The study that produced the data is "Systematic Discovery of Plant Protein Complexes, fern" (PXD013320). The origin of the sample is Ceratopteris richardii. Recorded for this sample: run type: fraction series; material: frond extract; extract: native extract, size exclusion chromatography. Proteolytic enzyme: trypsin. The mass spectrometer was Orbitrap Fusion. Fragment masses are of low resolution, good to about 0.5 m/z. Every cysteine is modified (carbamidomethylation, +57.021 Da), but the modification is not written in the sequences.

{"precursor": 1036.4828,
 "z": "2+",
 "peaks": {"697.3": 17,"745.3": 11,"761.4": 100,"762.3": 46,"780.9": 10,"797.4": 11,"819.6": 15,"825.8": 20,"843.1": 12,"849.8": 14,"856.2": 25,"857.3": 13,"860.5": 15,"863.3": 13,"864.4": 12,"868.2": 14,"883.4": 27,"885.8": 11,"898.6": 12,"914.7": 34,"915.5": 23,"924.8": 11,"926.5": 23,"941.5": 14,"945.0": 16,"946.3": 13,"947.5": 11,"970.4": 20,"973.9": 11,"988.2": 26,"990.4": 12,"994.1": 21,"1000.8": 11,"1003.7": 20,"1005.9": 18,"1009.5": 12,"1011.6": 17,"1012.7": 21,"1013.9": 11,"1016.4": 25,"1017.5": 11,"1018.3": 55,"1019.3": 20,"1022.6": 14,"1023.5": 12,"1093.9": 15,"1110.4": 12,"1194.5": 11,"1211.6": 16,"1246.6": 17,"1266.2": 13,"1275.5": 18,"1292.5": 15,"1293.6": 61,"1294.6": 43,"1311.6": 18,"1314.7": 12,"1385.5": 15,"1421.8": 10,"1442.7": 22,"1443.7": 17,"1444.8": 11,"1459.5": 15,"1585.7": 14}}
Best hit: LGSMVYEEDTSVPM[Oxidation]ELQK
Confidence in the match: 90%
Modifications: oxidation on M14
Mass error: +1.0 ppm
Bonds covered: 4 of 17
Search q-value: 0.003
Protein: signal peptidase I (KP509_10G075600, A0A8T2U0F0)
Protein's organism: Ceratopteris richardii
Residues the ladder does not order: L1-Y6, E8-S11, P13-K18
Fragment annotation: 761.4 y6; 1293.6 b12-H2O; 762.3 y6 isotope; 1294.6 b12-H2O isotope; 1311.6 b12; 860.5 y7; 1292.5 y11; 1194.5 b11-H2O; 1421.8 y12